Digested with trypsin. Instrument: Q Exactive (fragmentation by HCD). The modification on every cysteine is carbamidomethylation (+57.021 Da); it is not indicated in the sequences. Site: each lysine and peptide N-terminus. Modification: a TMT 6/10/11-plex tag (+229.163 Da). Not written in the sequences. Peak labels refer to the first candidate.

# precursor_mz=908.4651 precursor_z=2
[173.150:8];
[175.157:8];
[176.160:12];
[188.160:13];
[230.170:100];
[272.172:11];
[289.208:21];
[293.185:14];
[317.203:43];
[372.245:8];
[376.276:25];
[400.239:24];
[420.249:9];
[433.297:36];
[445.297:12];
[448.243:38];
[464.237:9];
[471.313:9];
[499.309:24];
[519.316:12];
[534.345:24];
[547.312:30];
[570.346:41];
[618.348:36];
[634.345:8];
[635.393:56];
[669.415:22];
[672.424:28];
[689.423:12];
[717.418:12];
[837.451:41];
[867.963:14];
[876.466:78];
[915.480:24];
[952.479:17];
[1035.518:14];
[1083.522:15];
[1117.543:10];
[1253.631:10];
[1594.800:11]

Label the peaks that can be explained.
ion	m/z
cleaved tag	230.170
a1+	289.208
b1+	317.203
y1+	376.276
a2+	420.249
y2+	433.297
b2+	448.243
a3+	519.316
y3+	534.345
b3+	547.312
b4+	618.348
y4+	635.393
a5+	689.423
b5+	717.418
y6+	837.451
prec-CH4SO++	876.466
b7-CH4SO+	915.480
y7+	952.479
y8-CH4SO+	1035.518
b9-CH4SO+	1117.543

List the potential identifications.
SMVAVM(ox)DSDTTGK
Chance of being right: 0.99

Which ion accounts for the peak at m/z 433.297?
m/z 433.297 is identified as y2+, representing the last 2 residues (GK), charge 1+.

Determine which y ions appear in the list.
y1, y2, y3, y4, y6 and y7.

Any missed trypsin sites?
None present.

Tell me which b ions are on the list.
b1, b2, b3, b4 and b5.